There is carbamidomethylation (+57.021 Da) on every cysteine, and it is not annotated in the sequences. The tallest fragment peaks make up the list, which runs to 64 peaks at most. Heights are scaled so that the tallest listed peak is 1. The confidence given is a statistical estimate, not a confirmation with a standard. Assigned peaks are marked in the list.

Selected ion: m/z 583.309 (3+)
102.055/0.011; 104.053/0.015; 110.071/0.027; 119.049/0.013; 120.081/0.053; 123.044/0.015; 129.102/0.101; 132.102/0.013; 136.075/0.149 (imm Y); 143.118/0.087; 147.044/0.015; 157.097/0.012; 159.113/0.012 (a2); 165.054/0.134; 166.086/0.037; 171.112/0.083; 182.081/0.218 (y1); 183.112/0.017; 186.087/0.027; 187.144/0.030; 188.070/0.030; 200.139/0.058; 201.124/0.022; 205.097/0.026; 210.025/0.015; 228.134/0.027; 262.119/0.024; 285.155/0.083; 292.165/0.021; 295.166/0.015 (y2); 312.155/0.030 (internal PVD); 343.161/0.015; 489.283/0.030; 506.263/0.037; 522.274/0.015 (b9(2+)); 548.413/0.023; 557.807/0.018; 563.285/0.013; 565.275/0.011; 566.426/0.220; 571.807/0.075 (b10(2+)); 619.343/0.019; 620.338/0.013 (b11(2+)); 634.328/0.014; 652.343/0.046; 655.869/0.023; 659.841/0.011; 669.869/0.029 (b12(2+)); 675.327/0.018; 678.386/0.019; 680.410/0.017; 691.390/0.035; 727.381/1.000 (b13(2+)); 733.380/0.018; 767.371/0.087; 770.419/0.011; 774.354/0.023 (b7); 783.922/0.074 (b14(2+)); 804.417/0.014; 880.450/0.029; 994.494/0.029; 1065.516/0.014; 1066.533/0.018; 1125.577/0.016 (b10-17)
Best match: SVVRGCDRIVPVDIY, probability 0.99
Mods: only the fixed ones
Chemical formula: C76H126N22O23S
Monoisotopic mass: 1746.9087 Da
Backbone bonds with an ion: 7 of 14
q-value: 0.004
From protein: NADH dehydrogenase [ubiquinone] iron-sulfur protein 7, mitochondrial (NDUFS7, O75251)
Species: Homo sapiens
Order not fixed by the main ion series: S1-D7, R8-I9
Probable co-eluting peptide: VANLDYKVGW, 2+, precursor 582.80. Ions: b2 171.112, y1 205.097, y2 262.119, b3 285.155, y4 489.283, y5 652.343, y6 767.371, y7 880.450, y8 994.494

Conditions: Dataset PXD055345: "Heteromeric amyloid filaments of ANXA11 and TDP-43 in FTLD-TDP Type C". Sample from Homo sapiens. Conditions of this sample: material: prefrontal cortex, sarkosyl-insoluble filament extract; clinical group: FTLD-TDP type C; extract: sarkosyl-insoluble, chymotrypsin digest; fraction: 4. Digestion protease: chymotrypsin. Acquired on Q Exactive Plus with HCD.